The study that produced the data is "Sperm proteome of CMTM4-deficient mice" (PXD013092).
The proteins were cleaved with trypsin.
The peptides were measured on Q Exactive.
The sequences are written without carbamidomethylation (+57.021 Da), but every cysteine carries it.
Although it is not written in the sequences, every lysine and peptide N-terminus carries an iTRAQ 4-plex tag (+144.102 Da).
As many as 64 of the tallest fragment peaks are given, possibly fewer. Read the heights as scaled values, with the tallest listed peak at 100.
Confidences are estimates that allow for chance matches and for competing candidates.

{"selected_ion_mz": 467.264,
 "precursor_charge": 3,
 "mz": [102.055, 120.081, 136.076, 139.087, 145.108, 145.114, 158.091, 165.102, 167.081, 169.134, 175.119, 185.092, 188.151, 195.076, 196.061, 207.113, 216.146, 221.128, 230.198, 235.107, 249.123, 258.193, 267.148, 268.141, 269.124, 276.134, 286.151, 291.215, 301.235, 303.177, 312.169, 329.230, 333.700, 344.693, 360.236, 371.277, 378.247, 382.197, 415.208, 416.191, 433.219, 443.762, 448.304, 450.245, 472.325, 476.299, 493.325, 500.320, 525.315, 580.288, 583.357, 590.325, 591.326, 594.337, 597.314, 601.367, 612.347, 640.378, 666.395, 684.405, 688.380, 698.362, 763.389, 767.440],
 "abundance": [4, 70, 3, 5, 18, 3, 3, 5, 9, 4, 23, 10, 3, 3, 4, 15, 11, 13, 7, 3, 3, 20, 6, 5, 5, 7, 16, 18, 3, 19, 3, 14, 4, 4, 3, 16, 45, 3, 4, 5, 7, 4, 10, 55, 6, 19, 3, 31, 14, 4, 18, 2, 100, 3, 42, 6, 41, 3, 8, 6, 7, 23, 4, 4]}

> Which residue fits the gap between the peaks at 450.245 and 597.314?
Observed difference: 147.069. Matching residue: phenylalanine (F). Residue mass: 147.068.

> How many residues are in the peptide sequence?
Peptide length = 10 residues.

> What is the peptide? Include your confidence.
ILETTTFFQR
Conf.: 99%

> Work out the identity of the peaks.
* 102.055 = imm(E)
* 120.081 = imm(F)
* 145.108 = cleaved tag
* 158.091 = y1-NH3
* 175.119 = y1
* 221.128 = internal TF-CO
* 230.198 = a1
* 249.123 = internal TF
* 258.193 = b1
* 276.134 = internal FQ
* 286.151 = y2-NH3
* 303.177 = y2
* 371.277 = b2
* 433.219 = y3-NH3
* 450.245 = y3
* 472.325 = a3
* 500.320 = b3
* 580.288 = y4-NH3
* 583.357 = b4-H2O
* 597.314 = y4
* 601.367 = b4
* 684.405 = b5-H2O
* 698.362 = y5